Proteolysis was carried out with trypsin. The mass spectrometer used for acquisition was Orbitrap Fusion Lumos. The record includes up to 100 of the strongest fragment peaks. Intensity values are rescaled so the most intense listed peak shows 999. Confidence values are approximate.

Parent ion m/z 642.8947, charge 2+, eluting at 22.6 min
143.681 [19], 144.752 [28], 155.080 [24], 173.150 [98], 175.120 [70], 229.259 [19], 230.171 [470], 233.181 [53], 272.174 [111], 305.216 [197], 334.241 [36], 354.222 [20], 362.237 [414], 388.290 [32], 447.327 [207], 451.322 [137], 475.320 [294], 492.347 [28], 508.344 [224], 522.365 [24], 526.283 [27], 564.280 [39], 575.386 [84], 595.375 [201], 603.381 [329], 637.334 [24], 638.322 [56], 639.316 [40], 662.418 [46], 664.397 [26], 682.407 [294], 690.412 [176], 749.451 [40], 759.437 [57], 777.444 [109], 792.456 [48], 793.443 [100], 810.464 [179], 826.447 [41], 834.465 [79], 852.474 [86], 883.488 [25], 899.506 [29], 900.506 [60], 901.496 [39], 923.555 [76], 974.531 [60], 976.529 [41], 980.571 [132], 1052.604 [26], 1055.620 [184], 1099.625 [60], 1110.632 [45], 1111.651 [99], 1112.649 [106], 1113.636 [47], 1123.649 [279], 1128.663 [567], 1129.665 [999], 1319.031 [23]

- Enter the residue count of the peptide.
  7 residues in total.

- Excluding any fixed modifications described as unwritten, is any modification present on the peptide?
  Affirmative: a TMTpro tag on the N-terminus and a TMTpro tag on K7.

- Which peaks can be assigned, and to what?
  cleaved tag = 305.216, a1 = 334.241, b1 = 362.237, a2 = 447.327, y1 = 451.322, b2 = 475.320, y2 = 508.344, a3 = 575.386, y3 = 595.375, b3 = 603.381, a4 = 662.418, y4-H2O = 664.397, y4 = 682.407, b4 = 690.412, a5 = 749.451, b5-H2O = 759.437, b5 = 777.444, y5-H2O = 792.456, y5-NH3 = 793.443, y5 = 810.464, b6 = 834.465, y6 = 923.555

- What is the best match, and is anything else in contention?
  (tmtpro)-GIQSSGK(tmtpro)
ID confidence: 85%
Runners-up: (tmtpro)-GLQSSGK(tmtpro) (15%)

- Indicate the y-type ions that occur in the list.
  y1, y2, y3, y4, y5 and y6.

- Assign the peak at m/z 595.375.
  Peak at m/z 595.375, assigned y3: the last 3 residues (SGK), charge 1+.

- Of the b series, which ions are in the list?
  b1, b2, b3, b4, b5 and b6.